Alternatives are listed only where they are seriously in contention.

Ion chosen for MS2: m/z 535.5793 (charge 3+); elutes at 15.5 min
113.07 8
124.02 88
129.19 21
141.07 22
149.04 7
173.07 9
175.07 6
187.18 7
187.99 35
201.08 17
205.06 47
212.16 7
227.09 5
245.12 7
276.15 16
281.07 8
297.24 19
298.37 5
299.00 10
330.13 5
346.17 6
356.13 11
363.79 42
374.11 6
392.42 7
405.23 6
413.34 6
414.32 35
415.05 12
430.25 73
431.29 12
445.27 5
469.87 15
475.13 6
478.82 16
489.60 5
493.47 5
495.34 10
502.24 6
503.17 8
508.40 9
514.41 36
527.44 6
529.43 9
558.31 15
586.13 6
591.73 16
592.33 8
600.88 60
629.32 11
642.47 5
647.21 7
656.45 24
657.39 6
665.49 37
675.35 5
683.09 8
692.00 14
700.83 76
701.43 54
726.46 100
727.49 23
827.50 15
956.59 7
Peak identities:
y1: 175.07
y4: 430.25
y5: 558.31
y6: 629.32
y7: 726.46
y7++: 363.79
y8: 827.50
y8++: 414.32
y9: 956.59
y9++: 478.82
y11++: 600.88
y12++: 665.49
y13++: 700.83
b2: 205.06
b3: 276.15
y9-H2O++: 469.87
y12-H2O++: 656.45
y13-H2O++: 692.00
y4 isotope: 431.29
y7 isotope: 727.49
Best match: GM(ox)AEEDETPAKPSAR (prob. 99%)
Modified residues: oxidation on M2 | Precursor mass error: +0.8 ppm | Share of listed intensity explained: 54% | Bonds covered: 10 of 14 | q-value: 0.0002 | Neutral mass: 1603.716 Da | Order not shown by the fragments: G1-M2, E5-D6, P12-A14

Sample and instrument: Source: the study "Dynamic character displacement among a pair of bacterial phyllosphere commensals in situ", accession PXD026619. Species listed for the study: Rhizobium sp. Leaf68 and Sphingomonas sp. Leaf257. Digestion protease: trypsin. Data were collected with HCD fragmentation on Orbitrap Fusion. Fragments were measured at unit resolution, so match them within 0.5 m/z.